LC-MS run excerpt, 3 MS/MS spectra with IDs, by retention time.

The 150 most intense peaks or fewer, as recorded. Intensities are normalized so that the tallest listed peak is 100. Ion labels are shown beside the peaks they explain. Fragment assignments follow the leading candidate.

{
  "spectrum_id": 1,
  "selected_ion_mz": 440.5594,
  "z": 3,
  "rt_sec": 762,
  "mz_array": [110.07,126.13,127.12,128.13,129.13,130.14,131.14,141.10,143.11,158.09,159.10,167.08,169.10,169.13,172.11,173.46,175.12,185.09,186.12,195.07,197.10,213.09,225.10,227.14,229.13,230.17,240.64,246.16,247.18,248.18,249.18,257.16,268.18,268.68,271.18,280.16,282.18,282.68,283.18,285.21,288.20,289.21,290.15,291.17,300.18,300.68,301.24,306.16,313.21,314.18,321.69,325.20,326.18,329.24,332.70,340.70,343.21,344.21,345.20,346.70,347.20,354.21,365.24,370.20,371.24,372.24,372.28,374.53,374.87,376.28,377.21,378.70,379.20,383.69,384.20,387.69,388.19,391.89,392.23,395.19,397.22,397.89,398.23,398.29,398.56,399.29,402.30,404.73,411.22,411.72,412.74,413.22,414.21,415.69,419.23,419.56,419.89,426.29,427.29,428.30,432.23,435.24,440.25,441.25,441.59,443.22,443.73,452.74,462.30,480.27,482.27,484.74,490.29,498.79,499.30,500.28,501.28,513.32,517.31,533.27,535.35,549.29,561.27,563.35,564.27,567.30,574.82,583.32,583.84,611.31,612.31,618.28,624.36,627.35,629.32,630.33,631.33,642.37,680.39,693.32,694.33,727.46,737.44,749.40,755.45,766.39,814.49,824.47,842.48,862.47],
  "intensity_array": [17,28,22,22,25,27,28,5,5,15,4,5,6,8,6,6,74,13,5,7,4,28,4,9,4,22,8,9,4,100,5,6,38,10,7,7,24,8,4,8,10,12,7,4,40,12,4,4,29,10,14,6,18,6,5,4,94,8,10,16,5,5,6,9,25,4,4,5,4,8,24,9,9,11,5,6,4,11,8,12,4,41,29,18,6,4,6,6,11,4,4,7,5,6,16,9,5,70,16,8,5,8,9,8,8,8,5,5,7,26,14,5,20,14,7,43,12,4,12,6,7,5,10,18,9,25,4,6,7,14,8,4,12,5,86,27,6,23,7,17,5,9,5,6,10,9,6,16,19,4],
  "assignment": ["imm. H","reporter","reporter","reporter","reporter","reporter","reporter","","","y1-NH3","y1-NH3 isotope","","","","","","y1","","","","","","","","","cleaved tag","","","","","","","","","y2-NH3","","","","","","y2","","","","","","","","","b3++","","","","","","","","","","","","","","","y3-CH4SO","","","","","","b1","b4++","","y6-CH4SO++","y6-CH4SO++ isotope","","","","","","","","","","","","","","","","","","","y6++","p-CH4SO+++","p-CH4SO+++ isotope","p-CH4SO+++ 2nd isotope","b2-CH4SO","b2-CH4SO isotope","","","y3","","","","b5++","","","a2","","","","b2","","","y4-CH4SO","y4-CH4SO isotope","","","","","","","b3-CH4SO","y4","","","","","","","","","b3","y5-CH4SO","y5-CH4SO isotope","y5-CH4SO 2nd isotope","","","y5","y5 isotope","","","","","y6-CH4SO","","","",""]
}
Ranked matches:
1) (tmt)-M(ox)LHEEM(ox)IR, 99%
Theoretical neutral mass: 1318.6576 Da; Matched intensity: 39%; Observed mass: 1318.656 Da; Order not fixed by the main ion series: none

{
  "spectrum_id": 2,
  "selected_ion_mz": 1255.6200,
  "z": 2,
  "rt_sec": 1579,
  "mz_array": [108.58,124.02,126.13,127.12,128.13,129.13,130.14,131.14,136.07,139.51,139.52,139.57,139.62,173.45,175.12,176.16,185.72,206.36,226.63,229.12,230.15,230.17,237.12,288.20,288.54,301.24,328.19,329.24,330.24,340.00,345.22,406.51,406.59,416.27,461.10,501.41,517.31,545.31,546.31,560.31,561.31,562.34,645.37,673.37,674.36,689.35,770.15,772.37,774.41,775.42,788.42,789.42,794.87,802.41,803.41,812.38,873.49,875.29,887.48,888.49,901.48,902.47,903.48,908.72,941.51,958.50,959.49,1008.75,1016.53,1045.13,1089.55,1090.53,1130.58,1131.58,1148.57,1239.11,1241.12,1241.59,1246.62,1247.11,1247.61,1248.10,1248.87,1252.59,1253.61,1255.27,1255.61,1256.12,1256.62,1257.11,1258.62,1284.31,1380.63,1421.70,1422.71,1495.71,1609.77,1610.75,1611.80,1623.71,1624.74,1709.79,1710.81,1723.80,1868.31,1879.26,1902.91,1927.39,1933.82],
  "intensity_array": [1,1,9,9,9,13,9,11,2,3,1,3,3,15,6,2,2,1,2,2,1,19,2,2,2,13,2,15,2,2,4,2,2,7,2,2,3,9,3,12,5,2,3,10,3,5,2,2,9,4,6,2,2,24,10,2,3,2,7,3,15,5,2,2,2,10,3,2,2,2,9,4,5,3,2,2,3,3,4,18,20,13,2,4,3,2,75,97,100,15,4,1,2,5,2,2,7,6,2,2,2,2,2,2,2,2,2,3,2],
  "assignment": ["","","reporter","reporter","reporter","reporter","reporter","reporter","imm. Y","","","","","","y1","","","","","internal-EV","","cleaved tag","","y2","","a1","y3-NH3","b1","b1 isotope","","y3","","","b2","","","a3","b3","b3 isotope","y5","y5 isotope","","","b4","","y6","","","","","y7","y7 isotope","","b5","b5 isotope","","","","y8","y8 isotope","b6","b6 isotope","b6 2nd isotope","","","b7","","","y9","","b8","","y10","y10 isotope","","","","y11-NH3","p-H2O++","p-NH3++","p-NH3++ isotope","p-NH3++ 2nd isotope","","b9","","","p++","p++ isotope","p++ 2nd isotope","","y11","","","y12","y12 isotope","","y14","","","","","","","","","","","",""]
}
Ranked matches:
1) (tmt)-VSEQEVGMYQNEVVESQGIR, 99%
Theoretical neutral mass: 2509.2322 Da; Matched intensity: 81%; Observed mass: 2509.225 Da; Order not fixed by the main ion series: S16-Q17

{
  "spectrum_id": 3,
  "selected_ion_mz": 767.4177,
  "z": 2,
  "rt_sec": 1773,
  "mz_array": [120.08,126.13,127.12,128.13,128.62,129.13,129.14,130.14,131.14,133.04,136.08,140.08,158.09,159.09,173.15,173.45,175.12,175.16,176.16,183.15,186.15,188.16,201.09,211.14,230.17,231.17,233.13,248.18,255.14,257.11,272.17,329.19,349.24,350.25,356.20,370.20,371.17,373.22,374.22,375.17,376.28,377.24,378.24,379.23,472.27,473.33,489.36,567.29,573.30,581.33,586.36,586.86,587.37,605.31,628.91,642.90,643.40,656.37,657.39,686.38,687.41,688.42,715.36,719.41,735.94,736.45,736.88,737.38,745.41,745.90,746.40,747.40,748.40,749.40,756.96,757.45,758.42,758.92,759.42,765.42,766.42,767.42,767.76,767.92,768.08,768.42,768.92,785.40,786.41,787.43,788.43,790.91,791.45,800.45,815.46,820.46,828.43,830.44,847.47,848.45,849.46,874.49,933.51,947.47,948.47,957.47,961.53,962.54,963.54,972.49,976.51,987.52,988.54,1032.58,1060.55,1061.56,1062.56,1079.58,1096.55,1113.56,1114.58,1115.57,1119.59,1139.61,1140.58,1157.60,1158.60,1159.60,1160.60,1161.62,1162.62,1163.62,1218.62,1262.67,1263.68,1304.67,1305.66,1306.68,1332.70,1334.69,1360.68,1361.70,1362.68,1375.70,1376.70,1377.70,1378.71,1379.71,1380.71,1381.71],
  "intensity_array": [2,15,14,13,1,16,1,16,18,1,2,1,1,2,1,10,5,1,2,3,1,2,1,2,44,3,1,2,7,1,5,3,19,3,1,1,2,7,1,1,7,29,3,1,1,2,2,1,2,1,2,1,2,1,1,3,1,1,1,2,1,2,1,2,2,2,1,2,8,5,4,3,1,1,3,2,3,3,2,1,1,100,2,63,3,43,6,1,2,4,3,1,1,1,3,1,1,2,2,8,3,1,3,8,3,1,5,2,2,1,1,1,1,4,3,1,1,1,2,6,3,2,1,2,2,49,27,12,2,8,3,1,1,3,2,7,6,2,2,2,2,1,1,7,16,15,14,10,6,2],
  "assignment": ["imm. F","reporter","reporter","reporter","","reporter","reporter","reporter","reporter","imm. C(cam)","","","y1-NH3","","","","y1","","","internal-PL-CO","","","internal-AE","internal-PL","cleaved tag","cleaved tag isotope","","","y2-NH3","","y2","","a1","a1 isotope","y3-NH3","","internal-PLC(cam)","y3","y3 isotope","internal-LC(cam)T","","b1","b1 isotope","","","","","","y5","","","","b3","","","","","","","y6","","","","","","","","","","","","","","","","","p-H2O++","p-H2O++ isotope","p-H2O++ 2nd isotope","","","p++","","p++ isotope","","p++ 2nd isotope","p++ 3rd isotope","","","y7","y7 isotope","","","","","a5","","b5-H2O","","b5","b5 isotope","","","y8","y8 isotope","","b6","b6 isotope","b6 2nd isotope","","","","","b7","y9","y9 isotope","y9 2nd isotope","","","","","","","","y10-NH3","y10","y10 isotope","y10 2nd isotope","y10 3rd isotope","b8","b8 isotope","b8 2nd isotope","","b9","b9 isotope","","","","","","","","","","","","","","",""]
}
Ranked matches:
1) (tmt)-FPLC(cam)TLAETPR, 99%
Theoretical neutral mass: 1532.8224 Da; Matched intensity: 72%; Observed mass: 1532.821 Da; Order not fixed by the main ion series: none

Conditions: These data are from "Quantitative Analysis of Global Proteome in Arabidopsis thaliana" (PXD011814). The sample was prepared from Arabidopsis thaliana. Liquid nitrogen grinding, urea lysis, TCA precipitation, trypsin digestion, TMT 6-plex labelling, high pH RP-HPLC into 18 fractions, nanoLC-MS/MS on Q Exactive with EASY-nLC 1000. Experimental condition: material: seedling. enzyme=trypsin. MS instrument: Q Exactive | fragmentation: HCD.